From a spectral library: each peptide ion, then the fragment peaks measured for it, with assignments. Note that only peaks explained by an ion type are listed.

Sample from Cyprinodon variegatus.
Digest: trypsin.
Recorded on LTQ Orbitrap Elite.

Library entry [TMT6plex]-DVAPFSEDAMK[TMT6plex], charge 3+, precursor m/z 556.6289
m/z=120.081, ab=170, ann=imm. F / m/z=230.170, ab=402, ann=tag ion
m/z=332.108, ab=63, ann=internal SED / m/z=345.197, ab=196, ann=b1
m/z=376.277, ab=171, ann=y1 / m/z=416.270, ab=75, ann=a2
m/z=444.266, ab=289, ann=b2 / m/z=487.307, ab=133, ann=a3
m/z=507.318, ab=187, ann=y2 / m/z=515.302, ab=999, ann=b3
m/z=578.352, ab=69, ann=y3 / m/z=612.355, ab=62, ann=b4
m/z=731.428, ab=110, ann=a5 / m/z=759.421, ab=247, ann=b5
m/z=828.445, ab=88, ann=b6-H2O / m/z=846.453, ab=137, ann=b6
m/z=1090.526, ab=89, ann=b8
How sure: 0.99

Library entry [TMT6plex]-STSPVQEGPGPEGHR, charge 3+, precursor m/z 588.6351
m/z=101.070, ab=120, ann=imm. Q / m/z=102.055, ab=47, ann=imm. E
m/z=112.087, ab=33, ann=imm. R-NH3 / m/z=175.119, ab=235, ann=y1
m/z=212.103, ab=35, ann=internal GPG / m/z=230.170, ab=411, ann=tag ion
m/z=295.151, ab=38, ann=y2-NH3 / m/z=312.177, ab=47, ann=y2
m/z=317.202, ab=67, ann=b1 / m/z=369.199, ab=111, ann=y3
m/z=375.188, ab=53, ann=y7^2+ / m/z=400.239, ab=57, ann=b2-H2O
m/z=418.250, ab=161, ann=b2 / m/z=477.288, ab=112, ann=a3
m/z=487.272, ab=382, ann=b3-H2O / m/z=505.282, ab=999, ann=b3
m/z=578.268, ab=52, ann=y5-NH3 / m/z=584.325, ab=37, ann=b4-H2O
m/z=595.295, ab=244, ann=y5 / m/z=635.288, ab=42, ann=y6-NH3
m/z=652.317, ab=289, ann=y6 / m/z=673.409, ab=192, ann=a5
m/z=701.403, ab=390, ann=b5 / m/z=749.367, ab=265, ann=y7
m/z=789.364, ab=39, ann=y8-NH3 / m/z=806.391, ab=305, ann=y8
m/z=829.463, ab=49, ann=b6 / m/z=935.429, ab=107, ann=y9
m/z=1046.461, ab=52, ann=y10-NH3 / m/z=1063.483, ab=74, ann=y10
How sure: 0.99

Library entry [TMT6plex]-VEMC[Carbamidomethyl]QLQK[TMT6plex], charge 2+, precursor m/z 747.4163
m/z=101.071, ab=20, ann=imm. Q / m/z=133.043, ab=32, ann=imm. C(cam)
m/z=230.170, ab=999, ann=tag ion / m/z=301.244, ab=236, ann=a1
m/z=329.238, ab=185, ann=b1 / m/z=376.276, ab=216, ann=y1
m/z=430.287, ab=110, ann=a2 / m/z=458.281, ab=174, ann=b2
m/z=504.334, ab=145, ann=y2 / m/z=561.325, ab=57, ann=a3
m/z=589.321, ab=99, ann=b3 / m/z=617.419, ab=63, ann=y3
m/z=721.355, ab=54, ann=a4 / m/z=745.476, ab=40, ann=y4
m/z=749.351, ab=100, ann=b4 / m/z=849.419, ab=80, ann=a5
m/z=877.413, ab=195, ann=b5 / m/z=905.503, ab=46, ann=y5
m/z=990.487, ab=60, ann=b6 / m/z=1118.555, ab=22, ann=b7
m/z=1165.581, ab=55, ann=y7 / m/z=1493.818, ab=208, ann=p
How sure: 0.99

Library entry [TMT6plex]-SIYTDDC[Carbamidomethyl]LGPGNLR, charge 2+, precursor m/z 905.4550
m/z=133.043, ab=116, ann=imm. C(cam) / m/z=136.076, ab=89, ann=imm. Y
m/z=158.093, ab=81, ann=y1-NH3 / m/z=175.119, ab=393, ann=y1
m/z=230.170, ab=885, ann=tag ion / m/z=269.124, ab=220, ann=internal PGN
m/z=288.204, ab=110, ann=y2 / m/z=317.202, ab=999, ann=b1
m/z=332.109, ab=92, ann=internal TDD / m/z=382.208, ab=104, ann=internal PGNL
m/z=385.220, ab=101, ann=y3-NH3 / m/z=402.291, ab=354, ann=a2
m/z=430.286, ab=345, ann=b2 / m/z=495.173, ab=105, ann=internal YTDD
m/z=539.292, ab=277, ann=y5-NH3 / m/z=556.321, ab=175, ann=y5
m/z=593.351, ab=229, ann=b3 / m/z=596.316, ab=281, ann=y6-NH3
m/z=613.341, ab=179, ann=y6 / m/z=726.423, ab=81, ann=y7
m/z=809.422, ab=124, ann=b5 / m/z=886.456, ab=867, ann=y8
m/z=924.451, ab=380, ann=b6 / m/z=1001.484, ab=608, ann=y9
m/z=1056.481, ab=172, ann=a7 / m/z=1084.473, ab=251, ann=b7
m/z=1116.506, ab=129, ann=y10 / m/z=1254.583, ab=141, ann=b9
m/z=1380.609, ab=259, ann=y12
How sure: 0.99